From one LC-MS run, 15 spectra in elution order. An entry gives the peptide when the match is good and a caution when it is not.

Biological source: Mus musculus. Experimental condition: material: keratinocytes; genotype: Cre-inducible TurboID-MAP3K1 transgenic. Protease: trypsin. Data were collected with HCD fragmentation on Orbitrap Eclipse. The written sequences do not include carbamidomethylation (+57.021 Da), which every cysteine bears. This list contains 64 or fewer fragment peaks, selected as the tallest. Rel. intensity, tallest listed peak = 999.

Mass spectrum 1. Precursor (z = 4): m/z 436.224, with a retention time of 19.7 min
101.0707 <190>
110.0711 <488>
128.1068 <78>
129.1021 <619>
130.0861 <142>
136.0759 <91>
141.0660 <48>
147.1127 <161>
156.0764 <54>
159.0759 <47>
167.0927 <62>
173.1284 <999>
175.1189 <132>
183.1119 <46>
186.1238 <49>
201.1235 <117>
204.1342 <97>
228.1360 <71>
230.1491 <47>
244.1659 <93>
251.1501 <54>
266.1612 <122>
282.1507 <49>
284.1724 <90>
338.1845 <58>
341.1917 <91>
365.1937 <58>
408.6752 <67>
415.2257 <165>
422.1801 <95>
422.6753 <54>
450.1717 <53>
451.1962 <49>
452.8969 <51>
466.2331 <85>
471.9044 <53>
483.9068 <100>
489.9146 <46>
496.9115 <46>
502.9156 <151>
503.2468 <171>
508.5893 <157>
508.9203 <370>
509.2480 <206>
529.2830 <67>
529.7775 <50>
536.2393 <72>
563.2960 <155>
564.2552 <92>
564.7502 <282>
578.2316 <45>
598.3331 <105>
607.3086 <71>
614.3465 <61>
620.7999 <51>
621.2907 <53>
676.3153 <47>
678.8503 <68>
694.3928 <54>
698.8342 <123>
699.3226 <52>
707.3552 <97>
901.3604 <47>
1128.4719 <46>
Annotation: no ion series assigned
Rank 1: unassigned

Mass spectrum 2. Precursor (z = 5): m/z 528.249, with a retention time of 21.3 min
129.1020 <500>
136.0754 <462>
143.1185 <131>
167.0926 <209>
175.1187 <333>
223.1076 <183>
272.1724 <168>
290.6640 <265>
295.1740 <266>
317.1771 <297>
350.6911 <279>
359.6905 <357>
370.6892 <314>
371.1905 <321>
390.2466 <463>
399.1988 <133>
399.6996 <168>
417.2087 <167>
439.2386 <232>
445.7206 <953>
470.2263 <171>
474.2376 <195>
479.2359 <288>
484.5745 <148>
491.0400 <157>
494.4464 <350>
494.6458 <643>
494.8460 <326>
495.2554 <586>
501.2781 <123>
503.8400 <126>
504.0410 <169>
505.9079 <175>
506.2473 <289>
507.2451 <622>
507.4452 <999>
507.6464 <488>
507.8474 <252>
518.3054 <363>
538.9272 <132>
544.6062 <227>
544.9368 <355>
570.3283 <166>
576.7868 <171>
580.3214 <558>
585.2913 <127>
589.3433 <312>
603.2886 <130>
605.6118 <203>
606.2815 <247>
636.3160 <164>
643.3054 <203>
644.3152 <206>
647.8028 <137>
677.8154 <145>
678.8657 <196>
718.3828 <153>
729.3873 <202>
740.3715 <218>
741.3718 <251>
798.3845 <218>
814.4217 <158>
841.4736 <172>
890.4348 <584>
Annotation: no ion series assigned
Rank 1: unassigned

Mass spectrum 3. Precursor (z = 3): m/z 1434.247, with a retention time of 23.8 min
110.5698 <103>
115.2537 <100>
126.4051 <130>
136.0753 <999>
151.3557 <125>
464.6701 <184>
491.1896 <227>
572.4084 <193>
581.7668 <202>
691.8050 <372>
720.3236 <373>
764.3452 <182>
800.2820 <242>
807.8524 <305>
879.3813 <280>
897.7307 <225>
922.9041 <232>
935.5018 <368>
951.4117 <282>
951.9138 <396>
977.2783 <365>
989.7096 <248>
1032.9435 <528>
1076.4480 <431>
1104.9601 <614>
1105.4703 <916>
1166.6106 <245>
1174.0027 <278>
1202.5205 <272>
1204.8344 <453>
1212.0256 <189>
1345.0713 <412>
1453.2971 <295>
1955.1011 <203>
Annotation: no ion series assigned
Rank 1: unassigned

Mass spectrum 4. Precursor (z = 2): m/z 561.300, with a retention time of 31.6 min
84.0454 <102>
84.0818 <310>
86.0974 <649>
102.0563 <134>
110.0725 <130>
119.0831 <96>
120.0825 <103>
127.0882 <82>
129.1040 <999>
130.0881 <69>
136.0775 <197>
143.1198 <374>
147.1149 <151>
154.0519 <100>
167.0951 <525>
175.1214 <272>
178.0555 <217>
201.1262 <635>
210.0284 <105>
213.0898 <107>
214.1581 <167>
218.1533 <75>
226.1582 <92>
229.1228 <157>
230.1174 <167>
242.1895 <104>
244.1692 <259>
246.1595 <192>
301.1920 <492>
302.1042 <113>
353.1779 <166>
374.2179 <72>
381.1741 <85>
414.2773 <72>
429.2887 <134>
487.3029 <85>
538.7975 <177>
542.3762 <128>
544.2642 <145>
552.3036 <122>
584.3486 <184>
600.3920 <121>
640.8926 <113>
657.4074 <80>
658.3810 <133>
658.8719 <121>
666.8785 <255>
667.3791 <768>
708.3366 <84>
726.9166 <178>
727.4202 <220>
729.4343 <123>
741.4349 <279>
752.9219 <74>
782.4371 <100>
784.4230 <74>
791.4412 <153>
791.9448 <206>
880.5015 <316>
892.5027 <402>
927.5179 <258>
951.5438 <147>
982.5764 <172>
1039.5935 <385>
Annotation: 175.1214 is y1, 374.2179 is y3, 487.3029 is y4, 600.3920 is y5, 729.4343 is y6, 892.5027 is y7, 230.1174 is b2, 213.0898 is b2-NH3, 552.3036 is precursor-H2O^2, 84.0454 is imm E-H2O, 86.0974 is imm L/I, 102.0563 is imm E, 136.0775 is imm Y
Rank 1: TQYELIAQR
P(correct): 95%
Lower-ranked matches: -
Molecular formula: C49H80N14O16 | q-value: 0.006 | Order taken from the database: T1-Q2, A7-Q8
Probably co-isolated: VEGDLKGPDIDIKGPK [z=3] - 147.1149 is y1, 229.1228 is b2, 244.1692 is y2, 301.1920 is y3, 429.2887 is y4, 542.3762 is y5, 982.5764 is y9, 1039.5935 is y10

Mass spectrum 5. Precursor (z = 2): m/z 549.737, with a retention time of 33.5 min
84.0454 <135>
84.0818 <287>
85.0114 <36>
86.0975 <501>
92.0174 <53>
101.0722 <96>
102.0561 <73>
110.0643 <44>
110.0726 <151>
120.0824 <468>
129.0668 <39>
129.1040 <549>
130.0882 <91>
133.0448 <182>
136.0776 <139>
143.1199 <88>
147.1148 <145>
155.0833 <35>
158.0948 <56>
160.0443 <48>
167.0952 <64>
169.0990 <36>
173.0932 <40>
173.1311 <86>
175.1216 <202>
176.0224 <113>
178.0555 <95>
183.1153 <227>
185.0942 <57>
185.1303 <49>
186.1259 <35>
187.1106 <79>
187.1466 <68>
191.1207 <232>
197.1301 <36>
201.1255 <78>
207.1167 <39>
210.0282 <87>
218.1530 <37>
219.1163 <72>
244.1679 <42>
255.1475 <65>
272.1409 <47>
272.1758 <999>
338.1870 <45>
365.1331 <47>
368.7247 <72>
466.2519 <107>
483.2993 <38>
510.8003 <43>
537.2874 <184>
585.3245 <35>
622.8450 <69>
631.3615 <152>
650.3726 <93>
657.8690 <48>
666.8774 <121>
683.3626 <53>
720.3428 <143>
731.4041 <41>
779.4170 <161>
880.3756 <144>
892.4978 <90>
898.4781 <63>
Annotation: 175.1216 is y1, 272.1758 is y2, 720.3428 is y6, 880.3756 is y7, 219.1163 is b2, 158.0948 is y1-NH3, 255.1475 is y2-NH3, 191.1207 is a2, 365.1331 is int FCG, 84.0454 is imm E-H2O, 102.0561 is imm E, 120.0824 is imm F, 133.0448 is imm C(cam)
Rank 1: AFCGFEDPR
P(correct): 50%
Lower-ranked matches: -

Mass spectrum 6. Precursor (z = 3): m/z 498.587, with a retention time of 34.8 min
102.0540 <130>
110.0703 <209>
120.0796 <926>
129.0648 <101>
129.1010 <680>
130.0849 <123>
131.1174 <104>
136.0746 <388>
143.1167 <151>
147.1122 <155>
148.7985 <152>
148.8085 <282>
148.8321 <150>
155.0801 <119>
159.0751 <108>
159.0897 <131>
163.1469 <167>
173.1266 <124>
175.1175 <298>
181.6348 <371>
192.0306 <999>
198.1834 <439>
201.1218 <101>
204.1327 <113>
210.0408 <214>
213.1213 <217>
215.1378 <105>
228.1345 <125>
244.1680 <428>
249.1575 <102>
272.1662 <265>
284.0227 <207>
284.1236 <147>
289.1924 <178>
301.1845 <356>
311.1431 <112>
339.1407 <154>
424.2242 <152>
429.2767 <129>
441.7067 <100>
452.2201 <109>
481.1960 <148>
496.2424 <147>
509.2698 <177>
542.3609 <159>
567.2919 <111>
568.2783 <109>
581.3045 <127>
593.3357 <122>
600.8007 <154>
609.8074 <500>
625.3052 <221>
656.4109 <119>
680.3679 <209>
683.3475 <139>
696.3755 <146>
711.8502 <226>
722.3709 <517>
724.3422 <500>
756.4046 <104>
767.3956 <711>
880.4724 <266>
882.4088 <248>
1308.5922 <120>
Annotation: 175.1175 is y1, 680.3679 is y6, 767.3956 is y7, 880.4724 is y8, 509.2698 is y9^2, 581.3045 is y11^2, 609.8074 is y12^2, 683.3475 is y13^2, 711.8502 is y14^2, 129.0648 is b2, 600.8007 is y12-H2O^2, 339.1407 is int GGSH, 110.0703 is imm H, 120.0796 is imm F, 136.0746 is imm Y
Rank 1: AGFGGSHISGYATLR
P(correct): 98%
Lower-ranked matches: -
Molecular formula: C66H100N20O20 | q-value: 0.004 | Organism: Mus musculus | Order taken from the database: G5-S6, G10-L14

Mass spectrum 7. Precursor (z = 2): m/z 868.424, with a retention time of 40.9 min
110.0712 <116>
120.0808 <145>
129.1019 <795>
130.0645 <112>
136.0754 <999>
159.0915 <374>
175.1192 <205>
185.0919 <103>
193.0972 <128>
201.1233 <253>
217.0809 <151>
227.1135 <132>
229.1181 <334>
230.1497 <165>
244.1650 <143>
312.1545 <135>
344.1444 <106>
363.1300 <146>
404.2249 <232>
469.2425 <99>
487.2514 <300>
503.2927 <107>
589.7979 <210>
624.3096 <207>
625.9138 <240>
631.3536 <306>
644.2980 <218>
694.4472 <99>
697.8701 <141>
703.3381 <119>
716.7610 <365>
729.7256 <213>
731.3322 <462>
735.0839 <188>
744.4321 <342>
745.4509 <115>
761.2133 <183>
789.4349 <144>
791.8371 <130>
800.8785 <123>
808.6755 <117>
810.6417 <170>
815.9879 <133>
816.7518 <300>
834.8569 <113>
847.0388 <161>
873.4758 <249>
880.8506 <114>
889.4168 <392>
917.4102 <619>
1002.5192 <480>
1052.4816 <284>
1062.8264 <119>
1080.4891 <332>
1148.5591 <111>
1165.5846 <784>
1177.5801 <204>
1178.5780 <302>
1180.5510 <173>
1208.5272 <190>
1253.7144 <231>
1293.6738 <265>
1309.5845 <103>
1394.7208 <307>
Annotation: no ion series assigned
Rank 1: none found

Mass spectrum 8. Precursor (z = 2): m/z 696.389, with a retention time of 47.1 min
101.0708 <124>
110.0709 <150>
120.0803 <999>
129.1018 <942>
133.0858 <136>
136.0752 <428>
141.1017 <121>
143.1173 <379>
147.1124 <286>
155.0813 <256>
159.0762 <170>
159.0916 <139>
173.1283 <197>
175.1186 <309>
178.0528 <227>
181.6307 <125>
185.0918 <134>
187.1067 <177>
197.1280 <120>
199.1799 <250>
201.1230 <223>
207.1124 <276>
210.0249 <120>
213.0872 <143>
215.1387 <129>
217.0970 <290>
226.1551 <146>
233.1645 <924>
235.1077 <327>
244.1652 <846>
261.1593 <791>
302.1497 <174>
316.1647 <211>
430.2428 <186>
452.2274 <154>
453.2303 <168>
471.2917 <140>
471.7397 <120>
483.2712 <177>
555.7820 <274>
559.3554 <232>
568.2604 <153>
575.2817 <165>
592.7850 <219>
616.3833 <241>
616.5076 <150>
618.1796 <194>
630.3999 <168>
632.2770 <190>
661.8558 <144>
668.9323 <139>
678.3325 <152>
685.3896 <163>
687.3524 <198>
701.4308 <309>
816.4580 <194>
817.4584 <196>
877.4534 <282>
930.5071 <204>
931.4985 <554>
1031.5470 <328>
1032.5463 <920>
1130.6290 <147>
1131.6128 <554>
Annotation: no ion series assigned
Rank 1: no peptide assigned

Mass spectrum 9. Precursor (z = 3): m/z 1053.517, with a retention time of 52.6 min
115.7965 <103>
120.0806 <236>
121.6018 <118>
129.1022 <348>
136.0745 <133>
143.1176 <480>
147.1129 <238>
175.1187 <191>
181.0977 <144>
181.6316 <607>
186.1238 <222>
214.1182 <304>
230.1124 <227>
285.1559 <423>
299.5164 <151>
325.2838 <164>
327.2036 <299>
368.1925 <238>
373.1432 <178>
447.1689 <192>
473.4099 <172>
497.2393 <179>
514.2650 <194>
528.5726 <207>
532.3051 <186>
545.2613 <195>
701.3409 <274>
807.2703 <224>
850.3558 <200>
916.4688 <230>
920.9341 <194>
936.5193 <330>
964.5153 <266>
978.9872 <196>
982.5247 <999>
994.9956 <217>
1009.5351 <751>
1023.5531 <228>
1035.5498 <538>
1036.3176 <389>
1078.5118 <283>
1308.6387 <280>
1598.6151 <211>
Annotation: no ion series assigned
Rank 1: not identified

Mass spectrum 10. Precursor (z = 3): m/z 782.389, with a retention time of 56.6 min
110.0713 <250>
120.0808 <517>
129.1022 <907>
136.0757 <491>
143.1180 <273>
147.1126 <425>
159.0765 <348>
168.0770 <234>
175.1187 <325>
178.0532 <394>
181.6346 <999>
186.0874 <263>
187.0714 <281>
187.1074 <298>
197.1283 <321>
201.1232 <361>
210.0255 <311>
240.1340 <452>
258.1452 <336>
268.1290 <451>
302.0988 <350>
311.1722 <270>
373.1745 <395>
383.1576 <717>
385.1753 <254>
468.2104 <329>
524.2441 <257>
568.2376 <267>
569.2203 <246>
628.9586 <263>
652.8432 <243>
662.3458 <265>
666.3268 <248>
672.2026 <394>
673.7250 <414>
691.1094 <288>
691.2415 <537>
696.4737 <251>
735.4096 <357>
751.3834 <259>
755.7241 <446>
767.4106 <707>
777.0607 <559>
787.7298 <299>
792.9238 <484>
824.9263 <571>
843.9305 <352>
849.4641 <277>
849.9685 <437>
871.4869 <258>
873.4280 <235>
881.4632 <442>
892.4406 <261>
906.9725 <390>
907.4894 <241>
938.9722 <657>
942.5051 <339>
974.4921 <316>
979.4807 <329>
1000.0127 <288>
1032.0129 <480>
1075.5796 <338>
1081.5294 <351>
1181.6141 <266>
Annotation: no ion series assigned
Rank 1: none found

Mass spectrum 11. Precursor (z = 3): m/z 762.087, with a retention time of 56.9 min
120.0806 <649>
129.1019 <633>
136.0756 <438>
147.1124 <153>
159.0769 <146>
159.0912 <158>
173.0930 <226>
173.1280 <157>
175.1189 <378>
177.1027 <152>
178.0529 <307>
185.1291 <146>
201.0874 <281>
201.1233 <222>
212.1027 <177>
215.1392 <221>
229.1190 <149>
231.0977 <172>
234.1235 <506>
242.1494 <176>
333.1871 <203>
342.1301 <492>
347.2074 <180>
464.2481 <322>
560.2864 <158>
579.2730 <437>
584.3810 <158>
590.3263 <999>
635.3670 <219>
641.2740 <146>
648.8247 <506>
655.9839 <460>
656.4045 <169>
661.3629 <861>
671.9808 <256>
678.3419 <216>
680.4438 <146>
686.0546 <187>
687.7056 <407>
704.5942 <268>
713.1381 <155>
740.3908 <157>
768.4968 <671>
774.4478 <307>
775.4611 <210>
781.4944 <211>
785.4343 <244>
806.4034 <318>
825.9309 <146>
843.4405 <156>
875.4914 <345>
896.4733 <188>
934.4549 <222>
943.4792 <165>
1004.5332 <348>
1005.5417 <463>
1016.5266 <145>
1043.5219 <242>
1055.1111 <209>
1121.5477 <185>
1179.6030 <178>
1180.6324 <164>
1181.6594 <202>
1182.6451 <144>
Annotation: no ion series assigned
Rank 1: no confident match
A peptide near this m/z would explain some peaks: LASLKGVVPEDAVETLAGSLGTR [z=3] - 175.1189 is y1, 185.1291 is b2, 333.1871 is y3, 590.3263 is y6, 661.3629 is y7, 768.4968 is b8, 774.4478 is y8, 875.4914 is y9, 1004.5332 is y10

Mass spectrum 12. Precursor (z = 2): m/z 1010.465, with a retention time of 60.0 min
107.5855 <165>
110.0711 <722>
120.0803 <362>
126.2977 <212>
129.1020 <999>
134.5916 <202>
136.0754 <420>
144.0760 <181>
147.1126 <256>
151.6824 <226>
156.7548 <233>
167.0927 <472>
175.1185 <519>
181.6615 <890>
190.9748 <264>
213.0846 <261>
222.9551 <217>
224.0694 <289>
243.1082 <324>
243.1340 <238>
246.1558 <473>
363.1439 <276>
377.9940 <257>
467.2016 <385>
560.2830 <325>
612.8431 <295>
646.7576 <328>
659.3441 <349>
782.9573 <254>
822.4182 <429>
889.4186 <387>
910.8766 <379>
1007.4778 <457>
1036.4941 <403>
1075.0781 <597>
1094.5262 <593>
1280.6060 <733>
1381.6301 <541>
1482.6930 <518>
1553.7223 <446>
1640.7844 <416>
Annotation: no ion series assigned
Rank 1: not identified

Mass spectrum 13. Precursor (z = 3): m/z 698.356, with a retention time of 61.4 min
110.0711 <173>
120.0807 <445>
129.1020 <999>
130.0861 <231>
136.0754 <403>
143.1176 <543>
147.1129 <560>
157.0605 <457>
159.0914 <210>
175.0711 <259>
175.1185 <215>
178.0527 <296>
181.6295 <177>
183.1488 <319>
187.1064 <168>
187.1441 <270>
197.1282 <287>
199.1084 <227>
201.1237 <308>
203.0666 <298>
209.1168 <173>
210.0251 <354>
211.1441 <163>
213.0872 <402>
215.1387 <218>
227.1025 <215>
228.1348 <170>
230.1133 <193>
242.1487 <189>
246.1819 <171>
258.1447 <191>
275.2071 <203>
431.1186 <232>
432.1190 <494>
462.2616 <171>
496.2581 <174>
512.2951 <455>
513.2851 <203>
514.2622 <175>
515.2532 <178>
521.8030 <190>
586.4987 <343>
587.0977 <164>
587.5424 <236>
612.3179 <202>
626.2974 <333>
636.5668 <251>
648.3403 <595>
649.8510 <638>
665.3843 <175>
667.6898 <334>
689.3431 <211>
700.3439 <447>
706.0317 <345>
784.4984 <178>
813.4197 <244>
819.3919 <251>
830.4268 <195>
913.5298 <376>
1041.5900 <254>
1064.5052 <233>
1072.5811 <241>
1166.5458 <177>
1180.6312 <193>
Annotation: no ion series assigned
Rank 1: unassigned

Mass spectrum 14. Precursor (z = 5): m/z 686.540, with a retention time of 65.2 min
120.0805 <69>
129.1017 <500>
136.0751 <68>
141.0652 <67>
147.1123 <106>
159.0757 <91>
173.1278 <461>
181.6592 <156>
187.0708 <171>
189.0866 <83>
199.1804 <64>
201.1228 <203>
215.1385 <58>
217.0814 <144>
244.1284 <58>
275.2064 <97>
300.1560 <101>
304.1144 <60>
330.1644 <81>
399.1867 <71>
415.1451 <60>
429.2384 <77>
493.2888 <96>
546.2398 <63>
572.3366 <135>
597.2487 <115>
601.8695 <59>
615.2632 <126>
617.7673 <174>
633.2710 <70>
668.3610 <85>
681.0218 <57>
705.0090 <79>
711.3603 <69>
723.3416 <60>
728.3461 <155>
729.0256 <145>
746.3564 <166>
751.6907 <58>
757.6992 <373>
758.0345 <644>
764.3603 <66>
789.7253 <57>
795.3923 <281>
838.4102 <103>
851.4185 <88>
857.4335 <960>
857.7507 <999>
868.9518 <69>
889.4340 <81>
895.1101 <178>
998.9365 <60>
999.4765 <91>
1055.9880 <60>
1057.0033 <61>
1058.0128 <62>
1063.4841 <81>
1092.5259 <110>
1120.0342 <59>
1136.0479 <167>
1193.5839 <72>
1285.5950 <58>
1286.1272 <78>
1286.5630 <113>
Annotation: 147.1123 is y1, 275.2064 is y2, 572.3366 is y5, 429.2384 is y8^2, 493.2888 is y9^2, 1057.0033 is y18^2, 705.0090 is y18^3, 1092.5259 is y19^2, 1136.0479 is y20^2, 757.6992 is y20^3, 795.3923 is y21^3, 838.4102 is y22^3, 895.1101 is y24^3, 201.1228 is b2, 633.2710 is b6, 746.3564 is b7, 129.1017 is y1-H2O, 399.1867 is b4-H2O, 615.2632 is b6-H2O, 728.3461 is b7-H2O, 173.1278 is a2, 141.0652 is int SA-H2O, 159.0757 is int SA, 187.0708 is int GE, 189.0866 is int ST, 217.0814 is int SE, 244.1284 is int DK, 300.1560 is int IGE, 304.1144 is int SES, 330.1644 is int LSE, 120.0805 is imm F, 136.0751 is imm Y, 758.0345 is y20^3 isotope
Rank 1: SLSESELIGELSADFDRSTYQDKPSTPAEKK
P(correct): 90%
Lower-ranked matches: -
Molecular formula: C147H234N38O56 | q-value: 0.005 | Organism: Mus musculus | Order taken from the database: S1-L2, S3-E6, I8-G9, D14-D22, P24-T26, P27-E29

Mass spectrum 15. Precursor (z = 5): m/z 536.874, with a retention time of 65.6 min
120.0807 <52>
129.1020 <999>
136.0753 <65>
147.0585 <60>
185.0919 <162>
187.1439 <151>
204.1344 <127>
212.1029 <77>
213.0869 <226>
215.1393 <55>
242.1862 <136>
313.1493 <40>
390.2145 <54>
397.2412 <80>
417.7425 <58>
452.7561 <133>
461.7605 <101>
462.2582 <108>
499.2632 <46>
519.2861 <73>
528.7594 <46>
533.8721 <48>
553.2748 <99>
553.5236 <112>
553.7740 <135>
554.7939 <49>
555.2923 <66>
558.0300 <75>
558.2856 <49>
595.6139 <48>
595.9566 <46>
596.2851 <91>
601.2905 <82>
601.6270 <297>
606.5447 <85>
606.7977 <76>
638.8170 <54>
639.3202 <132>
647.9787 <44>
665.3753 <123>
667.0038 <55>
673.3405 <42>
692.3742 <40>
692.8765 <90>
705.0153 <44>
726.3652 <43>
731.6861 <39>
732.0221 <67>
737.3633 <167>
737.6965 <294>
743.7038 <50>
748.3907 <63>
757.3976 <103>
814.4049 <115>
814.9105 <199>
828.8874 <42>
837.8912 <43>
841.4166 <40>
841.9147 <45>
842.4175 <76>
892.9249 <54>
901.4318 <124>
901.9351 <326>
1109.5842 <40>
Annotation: no ion series assigned
Rank 1: none found